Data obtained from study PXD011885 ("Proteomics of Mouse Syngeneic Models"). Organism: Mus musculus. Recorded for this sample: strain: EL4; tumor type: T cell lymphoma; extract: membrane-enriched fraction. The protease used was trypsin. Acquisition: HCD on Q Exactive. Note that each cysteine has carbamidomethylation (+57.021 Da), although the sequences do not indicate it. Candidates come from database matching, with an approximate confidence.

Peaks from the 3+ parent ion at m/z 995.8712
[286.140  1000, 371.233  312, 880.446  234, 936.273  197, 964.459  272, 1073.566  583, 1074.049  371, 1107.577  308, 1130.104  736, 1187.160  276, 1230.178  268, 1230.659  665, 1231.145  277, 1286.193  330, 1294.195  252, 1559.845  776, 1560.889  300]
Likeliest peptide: VADIQSLLQSNEKPLELQVMESSVLSK
Estimated probability: 90%
Next best: none found
Mods: none | Elemental formula: C129H221N33O45S | Error: +5.9 ppm | Backbone bonds with an ion: 8 of 26 | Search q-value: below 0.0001 | Protein: Nesprin-2 (Syne2, Q6ZWQ0) | Location: 1690-1716
Marked peaks: 880.446 -> y8; 1107.577 -> y10; 1559.845 -> y14; 1073.566 -> y19^2; 1130.104 -> y20^2; 1230.178 -> y22^2; 1294.195 -> y23^2; 286.140 -> b3